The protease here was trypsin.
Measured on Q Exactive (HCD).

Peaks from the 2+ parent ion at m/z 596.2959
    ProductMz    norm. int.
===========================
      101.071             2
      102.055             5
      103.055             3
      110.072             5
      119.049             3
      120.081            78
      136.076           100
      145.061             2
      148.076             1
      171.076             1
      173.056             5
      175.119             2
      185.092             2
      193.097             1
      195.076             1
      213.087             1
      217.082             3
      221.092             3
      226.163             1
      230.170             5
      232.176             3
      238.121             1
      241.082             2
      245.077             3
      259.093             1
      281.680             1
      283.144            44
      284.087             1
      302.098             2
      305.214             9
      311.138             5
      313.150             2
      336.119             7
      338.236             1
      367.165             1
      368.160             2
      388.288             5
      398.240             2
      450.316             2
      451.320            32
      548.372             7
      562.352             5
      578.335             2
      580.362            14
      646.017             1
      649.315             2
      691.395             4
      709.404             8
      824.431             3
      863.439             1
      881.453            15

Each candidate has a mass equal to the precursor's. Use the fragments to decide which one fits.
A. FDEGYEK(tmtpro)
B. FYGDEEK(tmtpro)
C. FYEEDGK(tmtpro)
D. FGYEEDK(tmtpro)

B - FYGDEEK(tmtpro). Matched ions (b and y): 2 for A, 7 for B, 3 for C and 3 for D.

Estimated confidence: confident
Fragment assignments: y1 at 451.320 | y2 at 580.362 | y3 at 709.404 | y4 at 824.431 | y5 at 881.453 | b2 at 311.138 | b3 at 368.160 | y2-H2O at 562.352 | y3-H2O at 691.395 | y5-H2O at 863.439 | a2 at 283.144 | int. GD-CO at 145.061 | int. GD at 173.056 | int. YG-CO at 193.097 | int. DE-CO at 217.082 | int. YG at 221.092 | int. EE-H2O at 241.082 | int. DE at 245.077 | int. EE at 259.093 | int. GDE-H2O at 284.087 | int. GDE at 302.098 | int. YGD at 336.119 | Imm-E at 102.055 | Imm-F at 120.081 | Imm-Y at 136.076 | cleaved tag at 305.214